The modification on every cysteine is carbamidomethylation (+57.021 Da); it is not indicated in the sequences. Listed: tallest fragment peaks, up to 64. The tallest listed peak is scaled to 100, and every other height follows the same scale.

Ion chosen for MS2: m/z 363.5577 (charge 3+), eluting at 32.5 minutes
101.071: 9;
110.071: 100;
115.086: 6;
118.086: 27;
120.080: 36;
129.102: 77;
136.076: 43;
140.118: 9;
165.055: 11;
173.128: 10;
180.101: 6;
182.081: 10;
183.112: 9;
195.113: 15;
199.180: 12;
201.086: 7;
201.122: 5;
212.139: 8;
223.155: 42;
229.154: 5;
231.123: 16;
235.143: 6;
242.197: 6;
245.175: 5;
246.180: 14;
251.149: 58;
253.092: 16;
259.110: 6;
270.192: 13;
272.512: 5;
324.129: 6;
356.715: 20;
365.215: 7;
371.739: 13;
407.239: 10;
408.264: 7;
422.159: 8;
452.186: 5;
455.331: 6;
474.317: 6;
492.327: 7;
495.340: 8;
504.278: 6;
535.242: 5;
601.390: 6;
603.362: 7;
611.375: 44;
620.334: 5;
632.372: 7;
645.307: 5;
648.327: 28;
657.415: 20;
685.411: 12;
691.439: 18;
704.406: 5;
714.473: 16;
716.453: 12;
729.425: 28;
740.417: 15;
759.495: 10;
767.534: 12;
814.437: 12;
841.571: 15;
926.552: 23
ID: HLIKHLQTV (good, 95%)
PTMs: none; Elemental formula: C50H85N15O12; Measured neutral mass: 1087.651 Da
Assigned peaks:
* 110.071 = imm H
* 251.149 = b2
* 611.375 = b5-H2O
* 223.155 = a2
* 118.086 = y1
* 371.739 = b6++
* 101.071 = imm Q
* 492.327 = b4
* 474.317 = b4-H2O
* 201.122 = y2-H2O

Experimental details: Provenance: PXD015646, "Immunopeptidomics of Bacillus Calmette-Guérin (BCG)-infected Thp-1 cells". The sample: organism: Homo sapiens infected with Mycobacterium bovis BCG; strain: THP-1; material: macrophage-like cells (PMA-differentiated); treatment: infection with BCG-GFP; extract: HLA class I-bound peptides (W6/32 immunoprecipitation); fraction: pooled even HPLC fractions. Enzyme field: none; sample not digested. The spectra were recorded on Orbitrap Fusion Lumos.